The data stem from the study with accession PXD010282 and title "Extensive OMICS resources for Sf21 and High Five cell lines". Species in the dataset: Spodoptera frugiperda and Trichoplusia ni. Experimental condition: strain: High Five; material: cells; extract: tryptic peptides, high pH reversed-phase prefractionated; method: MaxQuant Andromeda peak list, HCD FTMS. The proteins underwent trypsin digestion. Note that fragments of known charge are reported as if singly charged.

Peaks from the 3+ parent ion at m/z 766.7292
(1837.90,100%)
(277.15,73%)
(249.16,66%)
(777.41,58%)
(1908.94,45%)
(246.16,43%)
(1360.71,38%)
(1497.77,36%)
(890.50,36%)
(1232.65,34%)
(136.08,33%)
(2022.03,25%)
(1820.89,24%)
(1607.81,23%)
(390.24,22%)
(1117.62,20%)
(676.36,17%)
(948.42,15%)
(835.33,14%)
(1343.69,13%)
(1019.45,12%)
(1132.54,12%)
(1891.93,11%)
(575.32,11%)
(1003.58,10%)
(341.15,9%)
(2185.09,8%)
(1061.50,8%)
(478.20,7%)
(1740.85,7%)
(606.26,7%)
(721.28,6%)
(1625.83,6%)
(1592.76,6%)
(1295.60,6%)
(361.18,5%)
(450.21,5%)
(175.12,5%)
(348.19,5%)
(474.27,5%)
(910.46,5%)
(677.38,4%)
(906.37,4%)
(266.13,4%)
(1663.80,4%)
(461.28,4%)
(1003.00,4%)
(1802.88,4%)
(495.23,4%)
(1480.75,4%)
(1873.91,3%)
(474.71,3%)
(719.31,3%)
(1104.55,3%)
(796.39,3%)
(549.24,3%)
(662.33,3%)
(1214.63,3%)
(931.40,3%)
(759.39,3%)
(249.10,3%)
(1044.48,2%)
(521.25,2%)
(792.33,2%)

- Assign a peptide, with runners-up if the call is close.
  LYLAPDQHQDNLLTTTLDAR
Estimated probability: 0.99
Runners-up: nothing close

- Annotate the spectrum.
  imm. Y 136.08; y1 175.12; y2 246.16; a2 249.16; internal-QH 266.13; b2 277.15; internal-PDQ 341.15; internal-YLA 348.19; y3 361.18; b3 390.24; b4 461.28; y4 474.27; internal-PDQH 478.20; y5 575.32; internal-PDQHQ 606.26; y6 676.36; y7-H2O 759.39; y7 777.41; y8 890.50; y16-H2O++ 910.46; y18-NH3++ 1003.00; y9 1003.58; y10 1117.62; y11-H2O 1214.63; y11 1232.65; b11 1295.60; y12-NH3 1343.69; y12 1360.71; y13-NH3 1480.75; y13 1497.77; y14-H2O 1607.81; y14 1625.83; y15 1740.85; y16-NH3 1820.89; y16 1837.90; y17-NH3 1891.93; y17 1908.94; y18 2022.03; y19 2185.09

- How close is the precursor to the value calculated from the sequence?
  The deviation from the calculated m/z of 766.7290 is +0.3 ppm.